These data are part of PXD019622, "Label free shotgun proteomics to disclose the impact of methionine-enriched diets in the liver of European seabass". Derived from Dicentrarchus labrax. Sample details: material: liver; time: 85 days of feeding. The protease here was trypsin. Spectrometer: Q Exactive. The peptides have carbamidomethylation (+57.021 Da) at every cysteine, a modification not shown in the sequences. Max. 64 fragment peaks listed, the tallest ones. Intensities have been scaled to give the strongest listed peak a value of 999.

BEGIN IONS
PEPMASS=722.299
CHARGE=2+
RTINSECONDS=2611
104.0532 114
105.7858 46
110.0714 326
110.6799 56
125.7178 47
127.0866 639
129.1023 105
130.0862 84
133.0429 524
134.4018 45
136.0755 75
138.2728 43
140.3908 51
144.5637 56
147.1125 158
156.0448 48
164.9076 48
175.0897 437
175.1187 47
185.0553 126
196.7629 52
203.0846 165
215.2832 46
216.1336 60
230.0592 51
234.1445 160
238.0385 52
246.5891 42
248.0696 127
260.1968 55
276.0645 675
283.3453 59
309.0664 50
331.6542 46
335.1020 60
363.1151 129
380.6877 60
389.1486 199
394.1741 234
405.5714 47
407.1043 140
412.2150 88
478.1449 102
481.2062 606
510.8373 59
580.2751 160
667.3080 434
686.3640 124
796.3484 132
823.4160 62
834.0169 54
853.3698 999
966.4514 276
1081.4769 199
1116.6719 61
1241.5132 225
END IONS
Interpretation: AMCDLGESVSCSK
Probability: 0.99
Mods: only the fixed ones
Chemical formula: C55H94N16O23S3
Monoisotopic mass: 1442.5840 Da
Share of listed intensity explained: 72%
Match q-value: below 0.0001
From protein: vitamin-K-epoxide reductase (warfarin-sensitive) (VKORC1L1, E6ZH31)
Species: Dicentrarchus labrax
Fragment annotation: {"Imm-M": 104.0532, "y_1-18": 129.1023, "y_1-17": 130.0862, "Imm-C(cam)": 133.0429, "y_1": 147.1125, "a_2": 175.0897, "b_2": 203.0846, "y_2-18": 216.1336, "SC-18 internal": 230.0592, "y_2": 234.1445, "SC internal": 248.0696, "CD internal": 276.0645, "SCS internal": 335.1020, "b_3": 363.1151, "CDL internal": 389.1486, "y_3": 394.1741, "MCD internal": 407.1043, "b_4": 478.1449, "y_4": 481.2062, "y_5": 580.2751, "y_6": 667.3080, "y_7": 796.3484, "y_8": 853.3698, "y_9": 966.4514, "y_10": 1081.4769, "y_11": 1241.5132}